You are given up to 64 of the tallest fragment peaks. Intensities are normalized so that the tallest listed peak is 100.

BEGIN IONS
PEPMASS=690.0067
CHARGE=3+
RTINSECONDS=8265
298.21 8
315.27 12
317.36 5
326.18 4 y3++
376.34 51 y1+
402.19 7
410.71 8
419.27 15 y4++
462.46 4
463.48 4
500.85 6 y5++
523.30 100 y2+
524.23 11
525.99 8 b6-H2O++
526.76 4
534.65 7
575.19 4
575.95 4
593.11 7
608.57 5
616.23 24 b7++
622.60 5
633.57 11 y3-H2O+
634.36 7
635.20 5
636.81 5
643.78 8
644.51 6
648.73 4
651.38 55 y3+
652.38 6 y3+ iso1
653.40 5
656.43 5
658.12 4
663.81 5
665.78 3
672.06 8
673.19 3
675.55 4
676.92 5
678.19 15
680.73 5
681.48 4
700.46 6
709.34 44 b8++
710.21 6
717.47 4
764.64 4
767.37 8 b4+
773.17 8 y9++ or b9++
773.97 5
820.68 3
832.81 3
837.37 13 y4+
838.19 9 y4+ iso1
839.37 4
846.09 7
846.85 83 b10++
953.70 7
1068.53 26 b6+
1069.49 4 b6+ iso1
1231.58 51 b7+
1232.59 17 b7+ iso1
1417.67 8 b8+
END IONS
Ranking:
- [TMT6plex]-YMENWDYWQFK[TMT6plex] (99%)
Modifications: a TMT 6/10/11-plex tag on the N-terminus and a TMT 6/10/11-plex tag on K11
Formula: C94[13C]8H136N18[15N]2O24S
Explained intensity: 69%
Bond coverage: 6 of 10
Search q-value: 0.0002
Protein: Glycoside hydrolase (PAPYR_1155, A0ABQ8US91)
Protein's organism: Paratrimastix pyriformis
Measured neutral mass: 2066.998 Da

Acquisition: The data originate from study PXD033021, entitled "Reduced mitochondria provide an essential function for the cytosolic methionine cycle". Material from Paratrimastix pyriformis was analysed. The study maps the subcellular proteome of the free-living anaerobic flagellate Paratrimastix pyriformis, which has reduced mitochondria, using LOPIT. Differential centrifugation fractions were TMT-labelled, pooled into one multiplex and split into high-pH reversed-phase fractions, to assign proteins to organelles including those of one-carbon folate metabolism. Sample conditions: material: cells; tmt channels: differential centrifugation subcellular fractions (LOPIT). Protease used: trypsin. Acquisition details: instrument Orbitrap Fusion, fragmentation CID. MS2 resolution: low (0.5 m/z tolerance).